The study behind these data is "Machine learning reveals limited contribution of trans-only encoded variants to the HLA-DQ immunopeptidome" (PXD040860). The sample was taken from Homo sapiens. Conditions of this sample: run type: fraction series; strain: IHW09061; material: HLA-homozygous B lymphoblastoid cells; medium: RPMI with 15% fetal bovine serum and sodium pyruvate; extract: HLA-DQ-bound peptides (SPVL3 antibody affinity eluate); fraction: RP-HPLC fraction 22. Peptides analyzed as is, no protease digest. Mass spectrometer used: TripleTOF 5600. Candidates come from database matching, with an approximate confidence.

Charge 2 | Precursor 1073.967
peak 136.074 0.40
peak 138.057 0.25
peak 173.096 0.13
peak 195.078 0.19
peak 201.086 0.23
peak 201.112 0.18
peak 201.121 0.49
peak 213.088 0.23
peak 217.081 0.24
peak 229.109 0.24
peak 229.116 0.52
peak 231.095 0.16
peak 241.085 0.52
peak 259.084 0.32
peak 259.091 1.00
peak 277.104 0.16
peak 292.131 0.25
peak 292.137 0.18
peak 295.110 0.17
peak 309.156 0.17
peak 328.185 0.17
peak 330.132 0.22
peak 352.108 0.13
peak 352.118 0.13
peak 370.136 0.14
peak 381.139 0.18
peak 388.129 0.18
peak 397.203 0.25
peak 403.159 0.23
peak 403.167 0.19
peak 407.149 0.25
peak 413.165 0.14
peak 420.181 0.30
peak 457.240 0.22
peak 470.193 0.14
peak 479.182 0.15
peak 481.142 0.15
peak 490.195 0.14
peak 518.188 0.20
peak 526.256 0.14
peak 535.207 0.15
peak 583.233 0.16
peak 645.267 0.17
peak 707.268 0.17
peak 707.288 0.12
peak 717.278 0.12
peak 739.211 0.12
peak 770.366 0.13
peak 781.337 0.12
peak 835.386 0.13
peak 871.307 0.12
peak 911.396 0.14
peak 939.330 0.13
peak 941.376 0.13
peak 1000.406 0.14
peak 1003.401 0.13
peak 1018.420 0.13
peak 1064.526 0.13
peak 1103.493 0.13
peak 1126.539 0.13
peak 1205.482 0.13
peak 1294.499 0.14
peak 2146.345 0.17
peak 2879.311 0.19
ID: DLVSEYQQYQDATAEEEE
Confidence in the match: probable
Not ruled out: none
Elemental formula: C90H131N21O40
Monoisotopic mass: 2145.8862 Da
Explained intensity: 34%
Bonds covered: 7 of 17
Observed mass: 2145.919 Da
Order not fixed by the main ion series: D1-L2, S4-Q7, Q8-Y9, Q10-A12, T13-A14
Assigned peaks: 136.074 = imm Y | 201.121 = a_2+ | 229.116 = b_2+ | 259.091 = y_2-H2O+ | 277.104 = y_2+ | 328.185 = b_3+ | 330.132 = int(AEE) | 388.129 = y_3-H2O+ | 397.203 = b_4-H2O+ | 526.256 = b_5-H2O+ | 535.207 = y_4+ | 707.268 = y_6+ | 835.386 = b_7+ | 1003.401 = y_9-H2O+ | 1126.539 = b_9+ | 1294.499 = y_11-H2O+